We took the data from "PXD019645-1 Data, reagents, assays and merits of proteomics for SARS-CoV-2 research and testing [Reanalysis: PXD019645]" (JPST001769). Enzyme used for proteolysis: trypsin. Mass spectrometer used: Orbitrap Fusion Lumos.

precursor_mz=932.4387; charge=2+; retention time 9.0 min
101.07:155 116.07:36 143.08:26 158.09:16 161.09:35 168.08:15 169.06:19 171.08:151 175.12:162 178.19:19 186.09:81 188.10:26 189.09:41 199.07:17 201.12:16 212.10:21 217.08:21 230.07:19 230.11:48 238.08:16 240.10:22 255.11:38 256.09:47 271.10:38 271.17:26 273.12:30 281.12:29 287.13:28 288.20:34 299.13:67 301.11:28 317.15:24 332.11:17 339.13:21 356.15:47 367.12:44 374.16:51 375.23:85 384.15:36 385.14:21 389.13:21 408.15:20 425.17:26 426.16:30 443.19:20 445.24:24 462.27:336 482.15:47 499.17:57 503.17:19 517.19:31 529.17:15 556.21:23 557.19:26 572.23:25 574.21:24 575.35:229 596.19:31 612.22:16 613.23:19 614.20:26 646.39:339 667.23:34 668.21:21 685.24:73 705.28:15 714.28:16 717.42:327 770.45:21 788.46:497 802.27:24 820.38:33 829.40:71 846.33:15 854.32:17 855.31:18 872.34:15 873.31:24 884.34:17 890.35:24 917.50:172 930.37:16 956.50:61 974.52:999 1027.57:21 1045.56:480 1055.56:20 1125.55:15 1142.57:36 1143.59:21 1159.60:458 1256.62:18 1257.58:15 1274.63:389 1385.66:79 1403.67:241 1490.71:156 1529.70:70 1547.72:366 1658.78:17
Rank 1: STQGSEDNAGEAAALSSLR (99%)
Modifications: none | Chemical formula: C73H122N24O33 | Intensity explained: 83% | Bond coverage: 17 of 18 | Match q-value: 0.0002 | Neutral mass: 1862.863 Da
Interpreted peaks: immonium Q at 101.07 | internal AA at 143.08 | y1-NH3 at 158.09 | a2 at 161.09 | b2-H2O at 171.08 | y1 at 175.12 | internal QG at 186.09 | b2 at 189.09 | internal SE-H2O at 199.07 | internal LS at 201.12 | internal TQ-H2O at 212.10 | internal SE at 217.08 | internal DN at 230.07 | internal TQ at 230.11 | internal QGS-H2O at 255.11 | y2-NH3 at 271.17 | internal QGS at 273.12 | internal TQG at 287.13 | y2 at 288.20 | b3-H2O at 299.13 | internal DNA at 301.11 | b3 at 317.15 | internal SED at 332.11 | b4-H2O at 356.15 | b4 at 374.16 | y3 at 375.23 | internal GSED at 389.13 | b5-H2O at 443.19 | y4-NH3 at 445.24 | y4 at 462.27 | b6-H2O at 572.23 | y5 at 575.35 | y6 at 646.39 | y7 at 717.42 | y8-H2O at 770.45 | y8 at 788.46 | y17-H2O^2 at 829.40 | b9-H2O at 872.34 | b9 at 890.35 | y9 at 917.50 | y10 at 974.52 | y11 at 1045.56 | y12 at 1159.60 | y13-H2O at 1256.62 | y13 at 1274.63 | y14-H2O at 1385.66 | y14 at 1403.67 | y15 at 1490.71 | y16-H2O at 1529.70 | y16 at 1547.72